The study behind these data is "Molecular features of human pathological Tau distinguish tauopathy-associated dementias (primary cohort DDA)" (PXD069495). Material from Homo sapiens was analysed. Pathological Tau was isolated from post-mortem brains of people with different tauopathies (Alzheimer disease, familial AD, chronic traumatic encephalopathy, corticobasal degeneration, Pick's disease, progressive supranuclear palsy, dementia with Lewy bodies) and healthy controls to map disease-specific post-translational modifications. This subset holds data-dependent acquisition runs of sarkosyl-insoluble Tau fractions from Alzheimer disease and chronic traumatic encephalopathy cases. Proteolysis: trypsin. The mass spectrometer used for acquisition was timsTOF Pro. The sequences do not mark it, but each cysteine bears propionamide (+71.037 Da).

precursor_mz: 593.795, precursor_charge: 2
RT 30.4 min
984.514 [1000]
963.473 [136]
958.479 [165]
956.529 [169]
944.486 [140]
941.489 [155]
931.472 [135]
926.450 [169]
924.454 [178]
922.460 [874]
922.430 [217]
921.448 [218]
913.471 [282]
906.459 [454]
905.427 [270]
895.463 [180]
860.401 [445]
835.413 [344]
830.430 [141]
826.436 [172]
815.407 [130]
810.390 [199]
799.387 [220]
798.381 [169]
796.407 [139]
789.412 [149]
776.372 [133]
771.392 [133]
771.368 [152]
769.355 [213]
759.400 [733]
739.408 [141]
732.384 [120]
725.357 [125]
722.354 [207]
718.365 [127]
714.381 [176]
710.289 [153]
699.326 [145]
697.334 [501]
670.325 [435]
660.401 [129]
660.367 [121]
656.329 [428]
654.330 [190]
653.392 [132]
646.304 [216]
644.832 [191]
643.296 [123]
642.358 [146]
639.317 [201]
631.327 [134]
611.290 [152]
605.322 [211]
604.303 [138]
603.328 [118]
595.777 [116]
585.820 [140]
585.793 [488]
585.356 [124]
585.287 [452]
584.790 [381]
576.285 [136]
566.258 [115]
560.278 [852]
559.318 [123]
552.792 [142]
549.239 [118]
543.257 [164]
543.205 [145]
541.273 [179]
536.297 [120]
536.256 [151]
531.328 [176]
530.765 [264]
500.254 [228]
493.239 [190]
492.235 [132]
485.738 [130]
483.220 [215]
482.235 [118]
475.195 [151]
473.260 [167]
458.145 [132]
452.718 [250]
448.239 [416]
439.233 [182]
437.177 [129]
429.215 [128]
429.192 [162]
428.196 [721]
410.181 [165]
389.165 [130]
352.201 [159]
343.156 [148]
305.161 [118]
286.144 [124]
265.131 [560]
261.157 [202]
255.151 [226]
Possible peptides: {"(fo)-VHYLEQQNK": "doubtful"}
Neutral mass: 1185.575 Da
Marked peaks: 261.157 = y2 +NK; 646.304 = y5 +EQQ; 759.400 = y6 +L; 922.460 = y7 +Y; 265.131 = b2 +(fo)-VH; 428.196 = b3 +Y; 541.273 = b4 +L; 670.325 = b5 +E; 798.381 = b6 +Q; 926.450 = b7 +Q; 500.254 = y4-NH3; 905.427 = y7-NH3; 410.181 = b3-H2O; 584.790 = parent-H2O 2+; 585.287 = parent-NH3 2+; 543.257 = internal HYLE; 585.793 = parent-NH3 2+ 13C